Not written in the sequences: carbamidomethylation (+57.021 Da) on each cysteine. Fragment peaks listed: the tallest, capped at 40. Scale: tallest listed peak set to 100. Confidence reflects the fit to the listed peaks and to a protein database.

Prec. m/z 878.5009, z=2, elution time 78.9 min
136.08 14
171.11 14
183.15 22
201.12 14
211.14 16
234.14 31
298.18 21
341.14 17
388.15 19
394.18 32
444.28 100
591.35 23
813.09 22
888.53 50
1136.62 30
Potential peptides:
1. VFM(+15.99)LLTFPLSFPISK, probability 0.90
PTMs: oxidation on M3 | Formula: C87H134N16O20S | Monoisotopic mass: 1754.9681 Da | Precursor mass error: +10.9 ppm | Explained intensity: 80% | Bonds covered: 6 of 14 | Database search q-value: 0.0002 | Protein: Metal transporter CNNM4 (Cnnm4, Q69ZF7) | Protein positions: 305-319 | Taxon: Mus musculus | Order taken from the database: V1-M3, T6-F7, P8-S10, P12-I13, S14-K15
Fragment matches: y(2)+ (234.14), y(4)+ (444.28), y(5)+ (591.35), y(8)+ (888.53), y(10)+ (1136.62), b(3)+ (394.18), internal PL-CO (183.15), internal LS (201.12), internal PL (211.14), internal PLS (298.18)

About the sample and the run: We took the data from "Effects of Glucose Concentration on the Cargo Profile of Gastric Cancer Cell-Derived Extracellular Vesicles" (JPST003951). The sample under study is from Mus musculus. Experimental condition: strain: GAN-KP gastric cancer cells; material: extracellular vesicles from conditioned medium. Digestion protease: trypsin. Source instrument: Q Exactive.